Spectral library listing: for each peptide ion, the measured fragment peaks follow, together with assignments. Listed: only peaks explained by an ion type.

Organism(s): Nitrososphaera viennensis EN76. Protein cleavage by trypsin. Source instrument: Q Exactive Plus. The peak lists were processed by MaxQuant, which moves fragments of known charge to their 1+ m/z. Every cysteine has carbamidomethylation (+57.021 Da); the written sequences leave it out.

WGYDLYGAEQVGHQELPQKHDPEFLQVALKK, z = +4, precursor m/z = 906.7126
  m/z 3437.750 (34) "y30"
  m/z 3217.667 (32) "y28"
  m/z 3102.633 (27) "y27"
  m/z 2989.563 (95) "y26"
  m/z 1777.997 (17) "y15"
  m/z 1424.785 (26) "y12"
  m/z 1287.733 (10) "y11"
  m/z 1172.699 (100) "y10"
  m/z 1171.641 (14) "y20++"
  m/z 946.036 (7) "y16++"
  m/z 943.171 (32) "y25+++ isotope"
  m/z 942.845 (12) "y25+++"
  m/z 798.335 (3) "b6"
  m/z 762.408 (2) "y19+++"
  m/z 635.284 (12) "b5"
  m/z 607.290 (12) "a5"
  m/z 606.303 (5) "internal PQKHD"
  m/z 522.198 (22) "b4"
  m/z 459.328 (7) "y4"
  m/z 407.172 (13) "b3"
  m/z 392.182 (4) "internal YDL"
  m/z 388.292 (3) "y3"
  m/z 354.214 (10) "internal PQK"
  m/z 336.119 (14) "internal GYD"
  m/z 279.097 (5) "internal YD"
  m/z 275.208 (16) "y2"
  m/z 258.109 (3) "internal EQ"
  m/z 253.092 (6) "internal HD"
Confidence in the match: 99%

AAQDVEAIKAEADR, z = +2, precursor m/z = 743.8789
  m/z 1216.597 (28) "y11"
  m/z 1101.579 (8) "y10"
  m/z 1002.522 (100) "y9"
  m/z 873.471 (33) "y8"
  m/z 802.435 (8) "y7"
  m/z 689.357 (49) "y6"
  m/z 561.259 (35) "y5"
  m/z 386.166 (37) "b4"
  m/z 271.141 (7) "b3"
  m/z 244.092 (27) "internal QD"
  m/z 175.119 (16) "y1"
  m/z 143.082 (7) "b2"
  m/z 115.087 (6) "a2"
Confidence in the match: 99%

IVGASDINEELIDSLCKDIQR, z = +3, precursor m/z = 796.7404
  m/z 2275.133 (13) "y20"
  m/z 2176.054 (97) "y19"
  m/z 2158.044 (11) "y19-H2O"
  m/z 2119.031 (3) "y18"
  m/z 2048.003 (28) "y17"
  m/z 1960.958 (9) "y16"
  m/z 1845.944 (15) "y15"
  m/z 1732.848 (39) "y14"
  m/z 1618.802 (8) "y13"
  m/z 1489.771 (17) "y12"
  m/z 1360.729 (21) "y11"
  m/z 1247.644 (30) "y10"
  m/z 1134.559 (41) "y9"
  m/z 1117.537 (1) "y9-NH3"
  m/z 1019.529 (26) "y8"
  m/z 1015.995 (1) "y17-NH3++"
  m/z 932.497 (7) "y7"
  m/z 819.413 (13) "y6"
  m/z 809.910 (4) "y13++"
  m/z 659.383 (4) "y5"
  m/z 567.783 (1) "y9++"
  m/z 531.289 (8) "y4"
  m/z 486.218 (4) "internal INEE"
  m/z 430.193 (4) "internal SDIN"
  m/z 416.262 (12) "y3"
  m/z 373.135 (4) "internal NEE"
  m/z 341.218 (1) "b4"
  m/z 331.125 (13) "internal GASD"
  m/z 313.223 (4) "a4"
  m/z 303.177 (6) "y2"
  m/z 286.148 (1) "y2-NH3"
  m/z 270.181 (21) "b3"
  m/z 244.093 (4) "internal NE"
  m/z 228.134 (6) "internal IN"
  m/z 216.098 (3) "internal GAS"
  m/z 213.160 (34) "b2"
  m/z 185.165 (100) "a2"
  m/z 175.119 (6) "y1"
Confidence in the match: 99%